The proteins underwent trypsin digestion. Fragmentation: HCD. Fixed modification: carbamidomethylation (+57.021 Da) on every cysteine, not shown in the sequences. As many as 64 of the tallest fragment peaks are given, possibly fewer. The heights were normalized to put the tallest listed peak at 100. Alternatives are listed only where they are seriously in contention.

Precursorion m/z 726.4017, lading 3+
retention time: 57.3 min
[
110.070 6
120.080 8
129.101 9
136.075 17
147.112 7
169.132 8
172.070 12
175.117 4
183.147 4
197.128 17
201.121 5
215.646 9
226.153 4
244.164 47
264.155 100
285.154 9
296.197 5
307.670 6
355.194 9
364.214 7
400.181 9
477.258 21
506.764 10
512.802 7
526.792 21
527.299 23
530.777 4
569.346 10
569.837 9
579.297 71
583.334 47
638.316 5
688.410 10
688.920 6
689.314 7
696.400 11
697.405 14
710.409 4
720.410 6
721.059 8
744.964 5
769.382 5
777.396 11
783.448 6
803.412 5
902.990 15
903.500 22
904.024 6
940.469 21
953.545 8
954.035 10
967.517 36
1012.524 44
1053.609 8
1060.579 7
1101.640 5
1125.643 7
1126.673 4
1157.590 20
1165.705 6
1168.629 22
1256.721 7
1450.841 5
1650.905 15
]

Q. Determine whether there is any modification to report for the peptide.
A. Yes, report deamidation on N4.

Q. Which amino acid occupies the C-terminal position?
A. Lysine [K].

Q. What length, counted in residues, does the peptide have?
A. The peptide is 19 residues long.

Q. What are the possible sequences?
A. RRVN(deam)SLPEVLPILNSDEPK
Probability correct: 0.99

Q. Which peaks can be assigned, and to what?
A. 129.101: y(1)-H2O, 147.112: y(1), 201.121: SL internal, 226.153: y(2)-H2O, 244.164: y(2), 264.155: b(4)(2+), 307.670: b(5)(2+), 355.194: y(3)-H2O, 364.214: b(6)(2+), 477.258: b(8)(2+), 506.764: y(9)(2+), 526.792: b(9)(2+), 527.299: b(4), 583.334: b(10)(2+), 688.410: b(12)(2+), 689.314: y(6), 902.990: b(16)(2+), 967.517: b(17)(2+), 1012.524: y(9), 1650.905: y(15)